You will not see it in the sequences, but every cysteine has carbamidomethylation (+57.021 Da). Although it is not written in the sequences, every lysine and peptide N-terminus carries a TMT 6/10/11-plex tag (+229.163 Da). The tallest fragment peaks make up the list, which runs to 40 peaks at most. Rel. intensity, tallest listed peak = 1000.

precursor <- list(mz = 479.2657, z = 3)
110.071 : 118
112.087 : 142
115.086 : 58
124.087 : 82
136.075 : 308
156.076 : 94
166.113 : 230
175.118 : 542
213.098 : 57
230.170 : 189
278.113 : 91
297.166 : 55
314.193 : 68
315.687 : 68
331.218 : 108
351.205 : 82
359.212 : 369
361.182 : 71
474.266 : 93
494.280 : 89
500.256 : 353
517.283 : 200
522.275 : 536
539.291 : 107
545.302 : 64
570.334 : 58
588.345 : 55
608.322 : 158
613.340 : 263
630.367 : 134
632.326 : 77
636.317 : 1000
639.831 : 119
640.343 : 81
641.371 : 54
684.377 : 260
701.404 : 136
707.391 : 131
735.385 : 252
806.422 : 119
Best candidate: EYDYLFK
Posterior probability: 35%
Next best: something else - 65%
Precursor neutral mass: 1434.775 Da
Ions assigned: {"136.075": "imm(Y)", "230.170": "whole tag", "331.218": "a1", "359.212": "b1", "494.280": "a2", "522.275": "b2", "539.291": "y6++"}

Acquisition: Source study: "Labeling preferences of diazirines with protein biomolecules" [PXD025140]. The sample originates from Homo sapiens. Recorded for this sample: strain: SK-N-SH; material: cells; extract: streptavidin enrichment of probe-labelled proteins, tryptic peptides; fraction: fraction 2. Proteins were proteolysed with trypsin. Mass spectrometer: Orbitrap Fusion. Fragmentation method: HCD.